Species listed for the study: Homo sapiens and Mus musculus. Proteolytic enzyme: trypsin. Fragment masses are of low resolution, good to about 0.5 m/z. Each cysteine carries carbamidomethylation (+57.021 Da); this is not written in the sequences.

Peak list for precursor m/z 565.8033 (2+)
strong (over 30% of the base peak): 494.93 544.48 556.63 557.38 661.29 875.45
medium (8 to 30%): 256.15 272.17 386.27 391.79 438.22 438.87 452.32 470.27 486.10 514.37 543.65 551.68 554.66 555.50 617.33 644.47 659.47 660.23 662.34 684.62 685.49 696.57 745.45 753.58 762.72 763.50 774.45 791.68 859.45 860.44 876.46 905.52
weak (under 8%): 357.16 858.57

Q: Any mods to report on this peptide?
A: Yes, the peptide has carbamylation on the N-terminus and oxidation on M5.

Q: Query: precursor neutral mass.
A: Multiplying (m/z − 1.00728) by 2 gives a neutral mass of 1129.592 Da.

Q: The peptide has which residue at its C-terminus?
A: Arginine [R].

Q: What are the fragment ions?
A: 272.17 is y2 | 386.27 is y3 | 514.37 is y4 | 661.29 is y5 | 774.45 is y6 | 875.45 is y7 | 438.22 is y7++ | 494.93 is y8++ | 256.15 is b2 | 357.16 is b3 | 470.27 is b4 | 617.33 is b5 | 745.45 is b6 | 859.45 is b7 | 858.57 is y7-NH3 | 452.32 is b4-H2O | 556.63 is precursor-H2O++ | 662.34 is y5 iso1 | 860.44 is b7 iso1 | 876.46 is y7 iso1

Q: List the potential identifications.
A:
1. (carb)-VITIM(ox)QNPR: 90%

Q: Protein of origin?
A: Small ribosomal subunit protein uS13 (RPS18, P62269, Homo sapiens), residues 67 to 75 (shared; other genes: 2).

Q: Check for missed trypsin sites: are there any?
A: It has none.

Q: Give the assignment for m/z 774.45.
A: That's y6 at m/z 774.45, in other words the last 6 residues (IMQNPR), charge 1+.